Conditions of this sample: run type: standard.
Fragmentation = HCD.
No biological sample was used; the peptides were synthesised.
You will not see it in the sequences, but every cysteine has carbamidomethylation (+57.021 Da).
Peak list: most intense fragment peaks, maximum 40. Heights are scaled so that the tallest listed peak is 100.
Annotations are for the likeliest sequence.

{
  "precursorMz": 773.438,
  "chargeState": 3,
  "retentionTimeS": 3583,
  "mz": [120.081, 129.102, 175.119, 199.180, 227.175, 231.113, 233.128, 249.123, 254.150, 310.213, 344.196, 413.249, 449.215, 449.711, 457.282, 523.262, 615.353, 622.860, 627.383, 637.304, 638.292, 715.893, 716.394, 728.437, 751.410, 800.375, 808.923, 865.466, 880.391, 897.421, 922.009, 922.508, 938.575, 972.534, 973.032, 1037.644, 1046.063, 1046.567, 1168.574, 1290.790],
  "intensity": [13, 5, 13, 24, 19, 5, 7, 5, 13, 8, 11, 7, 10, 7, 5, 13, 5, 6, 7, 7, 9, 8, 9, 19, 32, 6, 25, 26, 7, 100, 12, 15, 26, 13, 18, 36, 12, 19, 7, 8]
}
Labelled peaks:
ion	m/z
y1 +R	175.119
y5	523.262
y6 +N	637.304
y7 +Y	800.375
y8 +P	897.421
y8²⁺	449.215
y11 +GTI	1168.574
b5	615.353
b6 +L	728.437
b7²⁺ +P	413.249
b8 +L	938.575
b9 +V	1037.644
y8-NH3	880.391
b12-H2O	1290.790
int. PLV	310.213
immonium F	120.081
Best hit: KLMLELPLVIGTIPYNGFGSR
Assignment confidence: 99%
Modified residues: none
Calculated mass: 2317.2868 Da
Explained intensity: 48%
Observed mass: 2317.292 Da
Stretches of unproven order: K1-E5, G11-I13, G17-S20